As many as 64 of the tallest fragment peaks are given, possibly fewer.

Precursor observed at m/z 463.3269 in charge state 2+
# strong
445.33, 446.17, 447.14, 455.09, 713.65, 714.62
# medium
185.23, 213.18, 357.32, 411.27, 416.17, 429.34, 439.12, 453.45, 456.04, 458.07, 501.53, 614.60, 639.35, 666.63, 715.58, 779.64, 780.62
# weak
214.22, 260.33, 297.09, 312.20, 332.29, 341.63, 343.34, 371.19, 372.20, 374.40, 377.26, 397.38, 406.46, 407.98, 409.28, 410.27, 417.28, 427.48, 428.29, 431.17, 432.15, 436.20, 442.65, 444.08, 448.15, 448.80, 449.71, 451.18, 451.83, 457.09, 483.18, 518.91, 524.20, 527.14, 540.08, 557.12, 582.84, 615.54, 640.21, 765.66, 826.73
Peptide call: VLVLQLLK
Probability: 99%
Modified residues: none; Molecular formula: C45H84N10O10; Bond coverage: 6 of 7; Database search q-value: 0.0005
Ion assignments:
ion	m/z
y2	260.33
y4	501.53
y5	614.60
y6	713.65
y7	826.73
b6	666.63
b7	779.64
a2	185.23
y5 iso1	615.54
y6 iso1	714.62

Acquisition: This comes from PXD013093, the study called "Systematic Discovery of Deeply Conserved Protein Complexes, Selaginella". Sample: Selaginella moellendorffii. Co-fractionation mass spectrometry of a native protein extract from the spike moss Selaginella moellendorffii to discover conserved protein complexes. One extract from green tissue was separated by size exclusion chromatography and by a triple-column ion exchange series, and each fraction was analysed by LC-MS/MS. Sample details: run type: fraction series; material: green tissue; extract: native protein extract, size exclusion chromatography; fraction: SEC fraction 06. The protease used was trypsin. MS used: Orbitrap Fusion Lumos. Expect fragment mass errors of up to 0.5 m/z.